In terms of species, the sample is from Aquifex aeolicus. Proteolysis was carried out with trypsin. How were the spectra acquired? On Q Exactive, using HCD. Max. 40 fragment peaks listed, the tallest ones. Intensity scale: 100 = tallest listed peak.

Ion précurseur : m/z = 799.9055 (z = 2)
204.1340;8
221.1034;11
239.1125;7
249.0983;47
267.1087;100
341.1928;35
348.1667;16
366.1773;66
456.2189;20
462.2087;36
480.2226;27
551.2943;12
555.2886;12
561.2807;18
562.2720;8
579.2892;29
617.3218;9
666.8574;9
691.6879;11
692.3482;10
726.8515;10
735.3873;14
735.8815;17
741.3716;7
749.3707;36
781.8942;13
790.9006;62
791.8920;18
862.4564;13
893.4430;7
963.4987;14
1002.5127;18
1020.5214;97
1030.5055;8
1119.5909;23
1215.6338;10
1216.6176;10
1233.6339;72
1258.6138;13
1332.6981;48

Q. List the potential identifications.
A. EHVNVGTIGHVDHGK (almost certain, 99%)

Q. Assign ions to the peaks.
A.
204.1340,y2
341.1928,y3
456.2189,y4
555.2886,y5
692.3482,y6
749.3707,y7
862.4564,y8
963.4987,y9
1020.5214,y10
1119.5909,y11
1233.6339,y12
617.3218,y12++
1332.6981,y13
666.8574,y13++
735.3873,y14++
267.1087,b2
366.1773,b3
480.2226,b4
579.2892,b5
1258.6138,b12
726.8515,b14++
1002.5127,y10-H2O
551.2943,y11-H2O++
1215.6338,y12-H2O
1216.6176,y12-NH3
249.0983,b2-H2O
348.1667,b3-H2O
462.2087,b4-H2O
561.2807,b5-H2O
239.1125,a2
790.9006,precursor-H2O++

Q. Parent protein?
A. Elongation factor Tu (tufA, O66429), residues 11 to 25.

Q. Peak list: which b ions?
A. b2, b3, b4, b5, b12 and b14.